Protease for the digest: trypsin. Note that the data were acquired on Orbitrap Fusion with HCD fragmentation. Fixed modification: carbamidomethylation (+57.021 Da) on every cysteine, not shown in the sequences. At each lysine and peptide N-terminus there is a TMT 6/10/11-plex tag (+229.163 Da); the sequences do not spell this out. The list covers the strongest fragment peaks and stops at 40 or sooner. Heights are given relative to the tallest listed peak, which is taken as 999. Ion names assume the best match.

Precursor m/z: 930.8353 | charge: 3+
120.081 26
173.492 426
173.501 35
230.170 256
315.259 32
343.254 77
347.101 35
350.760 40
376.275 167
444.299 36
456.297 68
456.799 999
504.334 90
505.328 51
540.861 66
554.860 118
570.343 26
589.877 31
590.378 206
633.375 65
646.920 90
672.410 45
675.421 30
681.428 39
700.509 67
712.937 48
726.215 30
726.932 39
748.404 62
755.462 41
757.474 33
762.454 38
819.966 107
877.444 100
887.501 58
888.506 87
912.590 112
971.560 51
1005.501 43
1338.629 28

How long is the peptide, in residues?
It has 18 residues.

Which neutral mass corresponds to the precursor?
It is 2789.484 Da, since (m/z − 1.00728) × 3 gives that value.

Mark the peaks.
376.275 -> y(1)+ +K, 504.334 -> y(2)+ +Q, 633.375 -> y(3)+ +E, 748.404 -> y(4)+ +D, 877.444 -> y(5)+ +E, 1005.501 -> y(6)+ +Q, 1338.629 -> y(9)+ +ADF, 343.254 -> b(1)+ +L, 700.509 -> b(2)+ +K, 350.760 -> b(2)++, 912.590 -> b(4)+ +PD, 456.799 -> b(4)++, 505.328 -> b(5)++ +P, 554.860 -> b(6)++ +V, 590.378 -> b(7)++ +A, 646.920 -> b(8)++ +L, 726.932 -> b(9)++ +C, 762.454 -> b(10)++ +A, 819.966 -> b(11)++ +D, 315.259 -> a(1)+, 347.101 -> internal CAD, 570.343 -> internal KPD, 120.081 -> F immonium, 230.170 -> tag ion

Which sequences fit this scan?
LKPDPVALCADFQEDEQK - 0.99

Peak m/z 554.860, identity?
The m/z 554.860 peak is b(6)++, meaning the first 6 residues (LKPDPV), charge 2+.

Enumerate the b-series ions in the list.
b1, b2, b4, b5, b6, b7, b8, b9, b10 and b11.

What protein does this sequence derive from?
Albumin (ALB, P08835), residues 139 to 156 (shared; other genes: 26).

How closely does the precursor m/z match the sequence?
A theoretical m/z of 930.8365 puts the error at -1.3 ppm.